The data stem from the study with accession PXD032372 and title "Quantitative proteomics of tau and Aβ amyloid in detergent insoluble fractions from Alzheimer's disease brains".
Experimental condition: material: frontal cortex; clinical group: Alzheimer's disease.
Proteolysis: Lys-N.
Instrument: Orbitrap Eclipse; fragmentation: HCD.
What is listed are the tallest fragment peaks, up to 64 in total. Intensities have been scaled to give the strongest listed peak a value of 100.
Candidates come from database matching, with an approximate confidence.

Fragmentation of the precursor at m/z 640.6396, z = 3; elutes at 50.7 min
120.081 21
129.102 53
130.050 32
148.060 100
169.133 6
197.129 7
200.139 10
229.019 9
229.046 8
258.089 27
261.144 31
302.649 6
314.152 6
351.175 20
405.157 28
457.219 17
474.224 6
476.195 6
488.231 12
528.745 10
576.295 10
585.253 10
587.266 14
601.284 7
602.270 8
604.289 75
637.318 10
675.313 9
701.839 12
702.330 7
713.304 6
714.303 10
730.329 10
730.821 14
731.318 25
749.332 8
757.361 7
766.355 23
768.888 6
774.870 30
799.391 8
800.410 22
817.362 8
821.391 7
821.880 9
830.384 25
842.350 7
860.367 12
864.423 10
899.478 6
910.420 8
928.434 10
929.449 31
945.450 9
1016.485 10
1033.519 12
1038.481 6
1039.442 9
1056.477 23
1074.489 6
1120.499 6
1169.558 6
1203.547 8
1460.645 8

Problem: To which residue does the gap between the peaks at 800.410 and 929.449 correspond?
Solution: The gap is 129.039, which matches glutamate (E), residue mass 129.043.

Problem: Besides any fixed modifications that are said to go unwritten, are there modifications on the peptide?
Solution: Yes. To be listed: carbamidomethylation on C4.

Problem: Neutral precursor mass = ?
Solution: It is 1918.897 Da, since (m/z − 1.00728) × 3 gives that value.

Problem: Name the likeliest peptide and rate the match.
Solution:
1. KAPC[Carbamidomethyl]FPVESKEEEQIE (0.99)

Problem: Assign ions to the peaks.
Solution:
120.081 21 imm. F
129.102 53 n/a
130.050 32 y1-H2O
148.060 100 y1
169.133 6 internal PV-CO
197.129 7 internal PV
200.139 10 b2
229.019 9 n/a
229.046 8 n/a
258.089 27 internal PC[Carbamidomethyl]
261.144 31 y2
302.649 6 b5^2
314.152 6 n/a
351.175 20 b6^2
405.157 28 internal PC[Carbamidomethyl]F
457.219 17 b4
474.224 6 n/a
476.195 6 internal APC[Carbamidomethyl]F
488.231 12 n/a
528.745 10 n/a
576.295 10 a5
585.253 10 n/a
587.266 14 b5-NH3
601.284 7 y10-H2O^2
602.270 8 n/a
604.289 75 b5
637.318 10 b11^2
675.313 9 n/a
701.839 12 b12^2
702.330 7 n/a
713.304 6 n/a
714.303 10 n/a
730.329 10 n/a
730.821 14 n/a
731.318 25 n/a
749.332 8 n/a
757.361 7 b13-H2O^2
766.355 23 b13^2
768.888 6 n/a
774.870 30 n/a
799.391 8 n/a
800.410 22 b7
817.362 8 n/a
821.391 7 b14-H2O^2
821.880 9 b14-NH3^2
830.384 25 b14^2
842.350 7 n/a
860.367 12 n/a
864.423 10 n/a
899.478 6 n/a
910.420 8 n/a
928.434 10 n/a
929.449 31 b8
945.450 9 n/a
1016.485 10 b9
1033.519 12 n/a
1038.481 6 n/a
1039.442 9 n/a
1056.477 23 n/a
1074.489 6 n/a
1120.499 6 y9
1169.558 6 n/a
1203.547 8 n/a
1460.645 8 n/a

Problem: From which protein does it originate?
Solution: Microtubule-associated protein 2 (MAP2, P11137), residues 755 to 770.

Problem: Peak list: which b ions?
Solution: b2, b4, b5, b6, b7, b8, b9, b11, b12, b13 and b14.